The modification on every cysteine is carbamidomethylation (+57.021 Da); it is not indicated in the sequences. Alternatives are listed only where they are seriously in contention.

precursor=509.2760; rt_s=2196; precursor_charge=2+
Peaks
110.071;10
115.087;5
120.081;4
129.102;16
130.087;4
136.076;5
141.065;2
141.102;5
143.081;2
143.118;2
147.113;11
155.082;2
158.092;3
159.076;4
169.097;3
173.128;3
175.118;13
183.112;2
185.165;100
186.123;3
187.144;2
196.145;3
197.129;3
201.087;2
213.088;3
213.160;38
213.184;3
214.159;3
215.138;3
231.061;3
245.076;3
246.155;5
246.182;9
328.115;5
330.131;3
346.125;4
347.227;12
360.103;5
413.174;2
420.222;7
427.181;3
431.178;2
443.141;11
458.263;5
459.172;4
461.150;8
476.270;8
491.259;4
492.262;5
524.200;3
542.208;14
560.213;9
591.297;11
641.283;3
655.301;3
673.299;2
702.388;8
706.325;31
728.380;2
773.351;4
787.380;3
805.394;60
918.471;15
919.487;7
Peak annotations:
ion	m/z
y(1)-H2O	129.102
y(1)-NH3	130.087
y(1)	147.113
a(2)	185.165
b(2)	213.160
int(DD)	231.061
int(DE)	245.076
y(2)	246.182
int(DET-H2O)	328.115
int(VDD)	330.131
int(DET)	346.125
y(3)	347.227
int(DDE)	360.103
y(4)-H2O	458.263
int(VDDE)	459.172
int(DDET)	461.150
y(4)	476.270
y(5)	591.297
y(6)	706.325
y(7)-H2O	787.380
y(7)	805.394
y(8)	918.471
Top hit: VLVDDETVK, 99%
Mods: none
Elemental formula: C44H76N10O17
Source protein: Arginine--tRNA ligase (argS, Q1LS94)
Location: 558-566
Species: Cupriavidus metallidurans
Measured neutral mass: 1016.537 Da
Order not fixed by the main ion series: none

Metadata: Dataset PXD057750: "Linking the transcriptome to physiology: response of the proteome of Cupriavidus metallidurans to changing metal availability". Biological source: Cupriavidus metallidurans CH34. Recorded for this sample: medium: Tris-buffered mineral salt medium with sodium gluconate. Digestion: trypsin. Spectra from Orbitrap Exploris 480, fragmentation method HCD.